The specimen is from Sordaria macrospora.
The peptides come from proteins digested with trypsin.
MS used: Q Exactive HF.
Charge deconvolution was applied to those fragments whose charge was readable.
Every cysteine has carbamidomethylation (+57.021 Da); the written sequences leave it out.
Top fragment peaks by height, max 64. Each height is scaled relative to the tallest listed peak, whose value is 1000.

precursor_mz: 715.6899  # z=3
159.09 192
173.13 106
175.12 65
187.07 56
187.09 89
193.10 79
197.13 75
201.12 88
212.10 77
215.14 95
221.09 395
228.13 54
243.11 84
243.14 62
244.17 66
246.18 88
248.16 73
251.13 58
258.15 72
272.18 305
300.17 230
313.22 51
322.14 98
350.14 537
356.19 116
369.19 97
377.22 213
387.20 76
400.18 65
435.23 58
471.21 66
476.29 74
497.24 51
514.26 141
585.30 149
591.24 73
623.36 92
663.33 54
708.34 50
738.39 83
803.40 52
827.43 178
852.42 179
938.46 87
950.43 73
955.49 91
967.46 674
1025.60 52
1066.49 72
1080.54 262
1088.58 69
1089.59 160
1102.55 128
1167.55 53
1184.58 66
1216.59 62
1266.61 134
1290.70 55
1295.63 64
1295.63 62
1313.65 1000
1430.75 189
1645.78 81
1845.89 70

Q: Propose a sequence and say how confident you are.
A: IWSLGSSTPNFQLEAHETK [99%]

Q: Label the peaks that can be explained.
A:
159.09,imm(W)
248.16,y2
258.15,int. SLG
272.18,a2
300.17,b2
369.19,b3-H2O
387.20,b3
497.24,y4-NH3
514.26,y4
585.30,y5
827.43,y7
938.46,y8-NH3
955.49,y8
1102.55,y9
1216.59,y10
1295.63,y11-H2O
1313.65,y11
1645.78,y15
1845.89,y17

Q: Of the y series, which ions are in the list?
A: y2, y4, y5, y7, y8, y9, y10, y11, y15 and y17.